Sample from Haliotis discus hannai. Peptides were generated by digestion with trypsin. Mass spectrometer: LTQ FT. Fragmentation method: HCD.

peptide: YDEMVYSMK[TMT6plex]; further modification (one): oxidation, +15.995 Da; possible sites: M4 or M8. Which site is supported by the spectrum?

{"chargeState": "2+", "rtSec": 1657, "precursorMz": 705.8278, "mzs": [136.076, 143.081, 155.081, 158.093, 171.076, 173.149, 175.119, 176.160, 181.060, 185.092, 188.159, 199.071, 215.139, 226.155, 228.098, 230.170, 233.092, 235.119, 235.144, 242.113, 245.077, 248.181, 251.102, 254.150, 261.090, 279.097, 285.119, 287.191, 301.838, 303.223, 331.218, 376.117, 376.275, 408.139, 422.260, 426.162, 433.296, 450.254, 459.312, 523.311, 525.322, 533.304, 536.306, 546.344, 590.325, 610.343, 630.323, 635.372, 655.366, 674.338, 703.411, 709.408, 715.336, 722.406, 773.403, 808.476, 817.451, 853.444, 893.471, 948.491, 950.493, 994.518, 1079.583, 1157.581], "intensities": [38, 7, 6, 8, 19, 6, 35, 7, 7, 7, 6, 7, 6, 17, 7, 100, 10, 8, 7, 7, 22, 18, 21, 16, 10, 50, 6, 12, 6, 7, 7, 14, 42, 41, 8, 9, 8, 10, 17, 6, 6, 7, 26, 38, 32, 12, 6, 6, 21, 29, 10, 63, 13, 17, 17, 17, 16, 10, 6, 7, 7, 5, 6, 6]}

M8 bears the modification, and the peptide is YDEMVYSM[Oxidation]K[TMT6plex]. Ion(s) y2 at 523.311, y3 at 610.343 and y4 at 773.403: match for M8, no match for M4.

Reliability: 99%
Labelled peaks:
136.076,imm. Y
230.170,whole tag
251.102,a2
261.090,b2-H2O
279.097,b2
376.117,int(DEM)
376.275,y1
408.139,b3
459.312,y2-CH4SO
523.311,y2
546.344,y3-CH4SO
610.343,y3
709.408,y4-CH4SO
773.403,y4
808.476,y5-CH4SO